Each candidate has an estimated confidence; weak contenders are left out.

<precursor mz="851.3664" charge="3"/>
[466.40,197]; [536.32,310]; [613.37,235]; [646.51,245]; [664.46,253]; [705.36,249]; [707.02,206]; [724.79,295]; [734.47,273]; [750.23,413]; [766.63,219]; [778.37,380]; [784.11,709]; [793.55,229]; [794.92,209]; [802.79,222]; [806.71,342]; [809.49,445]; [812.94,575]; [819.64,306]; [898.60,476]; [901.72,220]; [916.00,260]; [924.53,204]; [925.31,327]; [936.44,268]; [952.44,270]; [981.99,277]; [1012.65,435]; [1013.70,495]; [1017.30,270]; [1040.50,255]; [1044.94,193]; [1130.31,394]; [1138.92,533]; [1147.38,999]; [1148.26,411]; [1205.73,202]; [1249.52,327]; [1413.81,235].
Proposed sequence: (+57.02)-SDPYGQTGGSGNAYQNAYQSSGASK
Confidence: 30%
Not ruled out: SD(+57.02)PYGQTGGSGNAYQNAYQSSGASK (5%)
These differ only in where the modification sits.
Measured neutral mass: 2551.077 Da
Peak annotations, taking the likeliest candidate:
y(23)++: 1147.38
y(9): 898.60
y(10): 1012.65
b(7): 806.71
b(13): 1249.52
y(6): 536.32
y(21)++: 1017.30
y(7): 664.46
b(6): 705.36
y(7)-H2O: 646.51
b(14)++: 707.02
y(19)++: 924.53

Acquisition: The sample was taken from Drosophila melanogaster. Sample conditions: strain: S2; material: cells, immunoprecipitated gel band. The proteins had been digested by trypsin. MS instrument: LTQ Orbitrap Elite | fragmentation: CID. Fragment masses are of low resolution, good to about 0.5 m/z.